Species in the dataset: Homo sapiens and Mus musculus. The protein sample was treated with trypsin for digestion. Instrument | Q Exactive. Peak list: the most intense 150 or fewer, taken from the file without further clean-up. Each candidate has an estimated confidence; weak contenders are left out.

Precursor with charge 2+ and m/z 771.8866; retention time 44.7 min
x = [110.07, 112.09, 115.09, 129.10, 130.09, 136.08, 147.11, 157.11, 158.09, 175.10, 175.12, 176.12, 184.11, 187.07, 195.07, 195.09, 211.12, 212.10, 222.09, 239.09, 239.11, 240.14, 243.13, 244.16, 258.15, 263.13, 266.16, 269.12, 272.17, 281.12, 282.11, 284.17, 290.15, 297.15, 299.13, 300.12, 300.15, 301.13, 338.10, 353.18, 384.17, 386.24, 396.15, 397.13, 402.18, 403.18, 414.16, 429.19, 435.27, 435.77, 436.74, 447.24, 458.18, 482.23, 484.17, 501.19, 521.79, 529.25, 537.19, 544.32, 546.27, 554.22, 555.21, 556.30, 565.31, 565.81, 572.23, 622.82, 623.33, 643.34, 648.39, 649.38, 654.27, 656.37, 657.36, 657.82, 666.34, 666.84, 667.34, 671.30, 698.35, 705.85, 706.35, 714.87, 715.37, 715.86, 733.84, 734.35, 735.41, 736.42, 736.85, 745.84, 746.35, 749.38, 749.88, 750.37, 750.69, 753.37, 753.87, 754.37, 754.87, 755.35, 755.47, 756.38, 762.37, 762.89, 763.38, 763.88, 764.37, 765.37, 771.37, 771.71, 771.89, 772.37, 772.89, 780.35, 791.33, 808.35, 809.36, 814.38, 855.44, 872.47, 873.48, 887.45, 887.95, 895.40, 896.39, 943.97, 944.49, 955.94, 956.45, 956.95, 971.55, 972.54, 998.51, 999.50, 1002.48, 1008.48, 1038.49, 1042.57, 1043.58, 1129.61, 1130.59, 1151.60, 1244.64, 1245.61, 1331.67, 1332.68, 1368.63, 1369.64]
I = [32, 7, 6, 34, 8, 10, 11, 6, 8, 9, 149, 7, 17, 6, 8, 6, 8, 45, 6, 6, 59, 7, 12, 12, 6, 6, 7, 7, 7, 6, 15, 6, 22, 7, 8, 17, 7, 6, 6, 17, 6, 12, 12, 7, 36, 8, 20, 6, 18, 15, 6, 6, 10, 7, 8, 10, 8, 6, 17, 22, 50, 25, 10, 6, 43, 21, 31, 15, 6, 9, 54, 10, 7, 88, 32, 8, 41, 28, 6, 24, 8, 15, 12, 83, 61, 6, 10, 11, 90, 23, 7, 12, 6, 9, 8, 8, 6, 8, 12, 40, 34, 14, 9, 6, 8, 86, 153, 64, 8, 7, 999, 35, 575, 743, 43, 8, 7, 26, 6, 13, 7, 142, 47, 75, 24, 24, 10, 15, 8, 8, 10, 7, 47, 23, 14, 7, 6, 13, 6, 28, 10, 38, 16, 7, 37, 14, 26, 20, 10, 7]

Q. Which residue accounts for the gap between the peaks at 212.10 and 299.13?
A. The distance between the peaks is 87.03, which fits the residue mass of serine (S), 87.03.

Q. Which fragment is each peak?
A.
imm H: 110.07
imm R-17: 112.09
y1-18: 157.11
y1-17: 158.09
y1: 175.12
y1+i: 176.12
a2: 184.11
b2-17: 195.07
b2: 212.10
int. SAV-18: 240.14
int. SAV: 258.15
b3-18: 281.12
b3-17: 282.11
b3: 299.13
int. PSD: 300.12
b4-18: 396.15
b4-17: 397.13
b4: 414.16
y7^2: 436.74
b5-17: 484.17
b5: 501.19
y9^2: 521.79
b6-18: 554.22
b6-17: 555.21
y10-18^2: 556.30
y10^2: 565.31
y10^2+i: 565.81
b6: 572.23
y11^2: 622.82
y5: 648.39
b7-17: 654.27
y12-17^2: 657.82
y12^2: 666.34
y12^2+i: 666.84
b7: 671.30
y13-18^2: 705.85
y13-18^2+i: 706.35
y13^2: 714.87
y13^2+i: 715.37
y13^2+2i: 715.86
y6: 735.41
y6+i: 736.42
p-18^2: 762.89
p-17^2: 763.38
p-17^2+i: 763.88
b8-17: 791.33
b8: 808.35
b8+i: 809.36
y7-17: 855.44
y7: 872.47
y7+i: 873.48
b9: 895.40
y8: 971.55
y8+i: 972.54
y9: 1042.57
y9+i: 1043.58
y10: 1129.61
y11: 1244.64
y12: 1331.67
y12+i: 1332.68
b13: 1368.63
b13+i: 1369.64

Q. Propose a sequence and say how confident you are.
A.
  NPSDSAVHSPFTKR (high, 99%)